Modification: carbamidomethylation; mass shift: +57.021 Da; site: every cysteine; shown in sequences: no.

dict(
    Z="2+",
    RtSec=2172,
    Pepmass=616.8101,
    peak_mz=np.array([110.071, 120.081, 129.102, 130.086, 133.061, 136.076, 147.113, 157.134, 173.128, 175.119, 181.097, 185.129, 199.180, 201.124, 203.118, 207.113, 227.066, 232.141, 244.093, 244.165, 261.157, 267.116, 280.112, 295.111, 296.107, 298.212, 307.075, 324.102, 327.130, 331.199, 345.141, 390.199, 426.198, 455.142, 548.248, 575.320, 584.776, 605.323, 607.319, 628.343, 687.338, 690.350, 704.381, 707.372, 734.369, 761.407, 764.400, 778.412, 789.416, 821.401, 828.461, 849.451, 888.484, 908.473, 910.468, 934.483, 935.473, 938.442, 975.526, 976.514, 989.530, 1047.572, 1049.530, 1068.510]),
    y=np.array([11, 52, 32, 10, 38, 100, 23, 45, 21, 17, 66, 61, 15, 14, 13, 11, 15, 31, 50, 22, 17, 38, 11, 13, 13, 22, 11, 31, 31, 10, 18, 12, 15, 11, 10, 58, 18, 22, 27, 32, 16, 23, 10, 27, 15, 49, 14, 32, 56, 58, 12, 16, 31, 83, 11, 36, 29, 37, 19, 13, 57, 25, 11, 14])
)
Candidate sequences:
1. DQTVVDPFSPK, probability 99%
Monoisotopic mass: 1231.6085 Da; Precursor error: -2.3 ppm; Intensity explained: 29%
Ion assignments: 147.113 is y1, 244.165 is y2, 331.199 is y3, 575.320 is y5, 690.350 is y6, 789.416 is y7, 888.484 is y8, 989.530 is y9, 244.093 is b2, 345.141 is b3, 129.102 is y1-H2O, 130.086 is y1-NH3, 227.066 is b2-NH3, 327.130 is b3-H2O, 426.198 is b4-H2O, 1068.510 is b10-H2O, 120.081 is Imm-F
Further peaks fit a co-eluting peptide: AILLSETSEIR, 2+, precursor 616.35. Ions: 175.119 is y1, 185.129 is b2, 298.212 is b3, 605.323 is y5, 734.369 is y6, 821.401 is y7, 934.483 is y8, 1047.572 is y9

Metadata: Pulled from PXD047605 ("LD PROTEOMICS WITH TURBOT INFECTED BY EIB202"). Organism(s): Scophthalmus maximus. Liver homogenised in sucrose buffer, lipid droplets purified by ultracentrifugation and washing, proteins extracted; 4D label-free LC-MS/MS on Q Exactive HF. Sample details: material: liver lipid droplets; time: 48 hours post-injection; treatment: PBS injection (control). Cleaved with trypsin. For these measurements the instrument was Q Exactive HF and fragmentation was done by HCD.